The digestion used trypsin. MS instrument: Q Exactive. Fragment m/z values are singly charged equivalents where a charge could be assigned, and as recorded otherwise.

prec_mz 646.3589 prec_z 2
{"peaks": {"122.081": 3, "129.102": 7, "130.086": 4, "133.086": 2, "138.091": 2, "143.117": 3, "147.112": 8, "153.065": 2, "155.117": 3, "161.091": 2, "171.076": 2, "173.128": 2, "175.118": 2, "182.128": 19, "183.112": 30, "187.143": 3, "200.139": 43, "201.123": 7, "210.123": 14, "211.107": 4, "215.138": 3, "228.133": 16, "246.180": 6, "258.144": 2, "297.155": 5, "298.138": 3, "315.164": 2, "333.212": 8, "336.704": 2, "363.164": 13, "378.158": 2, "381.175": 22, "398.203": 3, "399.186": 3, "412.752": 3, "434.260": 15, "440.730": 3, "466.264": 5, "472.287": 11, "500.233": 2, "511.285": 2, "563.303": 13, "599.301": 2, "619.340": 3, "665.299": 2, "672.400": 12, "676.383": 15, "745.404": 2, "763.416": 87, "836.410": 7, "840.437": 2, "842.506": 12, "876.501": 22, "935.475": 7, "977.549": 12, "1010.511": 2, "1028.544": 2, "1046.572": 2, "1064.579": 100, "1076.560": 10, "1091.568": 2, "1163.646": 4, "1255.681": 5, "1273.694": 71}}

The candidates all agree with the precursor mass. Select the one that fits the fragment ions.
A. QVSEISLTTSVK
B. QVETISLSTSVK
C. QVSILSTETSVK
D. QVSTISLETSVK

(D)
Count the b and y ions that match: 9 for A, 7 for B, 10 for C and 13 for D.

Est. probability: 0.99
Identified fragments:
- 147.112: y1 +K
- 246.180: y2 +V
- 333.212: y3 +S
- 434.260: y4 +T
- 563.303: y5 +E
- 676.383: y6 +L
- 763.416: y7 +S
- 876.501: y8 +I
- 977.549: y9 +T
- 1064.579: y10 +S
- 1163.646: y11 +V
- 228.133: b2 +QV
- 315.164: b3 +S
- 129.102: y1-H2O
- 130.086: y1-NH3
- 745.404: y7-H2O
- 1046.572: y10-H2O
- 210.123: b2-H2O
- 211.107: b2-NH3
- 297.155: b3-H2O
- 298.138: b3-NH3
- 398.203: b4-H2O
- 399.186: b4-NH3
- 511.285: b5-H2O
- 599.301: b6-NH3
- 840.437: b8-H2O
- 200.139: a2
- 173.128: internal-IS-CO
- 183.112: internal-IS-H2O
- 187.143: internal-TI-CO
- 201.123: internal-IS
- 215.138: internal-TI